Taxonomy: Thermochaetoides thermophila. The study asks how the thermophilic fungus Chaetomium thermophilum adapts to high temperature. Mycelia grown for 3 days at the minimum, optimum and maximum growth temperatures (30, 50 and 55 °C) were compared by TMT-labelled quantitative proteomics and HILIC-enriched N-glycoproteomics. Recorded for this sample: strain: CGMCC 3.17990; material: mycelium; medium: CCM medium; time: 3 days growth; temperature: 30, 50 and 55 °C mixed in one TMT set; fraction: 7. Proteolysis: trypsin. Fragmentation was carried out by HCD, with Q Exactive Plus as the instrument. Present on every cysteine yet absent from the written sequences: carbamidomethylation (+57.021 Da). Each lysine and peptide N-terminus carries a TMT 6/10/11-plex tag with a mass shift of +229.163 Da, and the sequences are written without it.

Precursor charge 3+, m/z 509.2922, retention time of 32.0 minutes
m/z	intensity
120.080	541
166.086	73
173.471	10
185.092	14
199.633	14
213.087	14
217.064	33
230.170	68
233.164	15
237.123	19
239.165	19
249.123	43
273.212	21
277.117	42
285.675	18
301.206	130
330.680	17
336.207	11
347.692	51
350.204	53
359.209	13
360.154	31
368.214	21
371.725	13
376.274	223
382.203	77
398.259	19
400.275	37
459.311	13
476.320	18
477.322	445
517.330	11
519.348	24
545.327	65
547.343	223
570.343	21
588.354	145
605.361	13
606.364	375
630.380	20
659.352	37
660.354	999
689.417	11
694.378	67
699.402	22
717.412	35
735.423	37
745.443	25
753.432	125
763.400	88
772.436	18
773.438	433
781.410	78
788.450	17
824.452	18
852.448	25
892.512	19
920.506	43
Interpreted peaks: 376.274 -> y1 | 477.322 -> y2 | 239.165 -> y2(2+) | 606.364 -> y3 | 753.432 -> y4 | 301.206 -> b1 | 398.259 -> b2 | 545.327 -> b3 | 660.354 -> b4 | 773.438 -> b5 | 920.506 -> b6 | 459.311 -> y2-18 | 588.354 -> y3-18 | 735.423 -> y4-18 | 368.214 -> y4-18(2+) | 273.212 -> a1 | 517.330 -> a3 | 745.443 -> a5 | 892.512 -> a6 | 249.123 -> internal FE-28 | 277.117 -> internal FE | 360.154 -> internal PFD | 120.080 -> Imm-F | 230.170 -> intact tag
Leading candidate: APFDLFETK (0.99)
Theoretical neutral mass: 1524.8594 Da; Matched intensity: 76%; Bond coverage: 8 of 8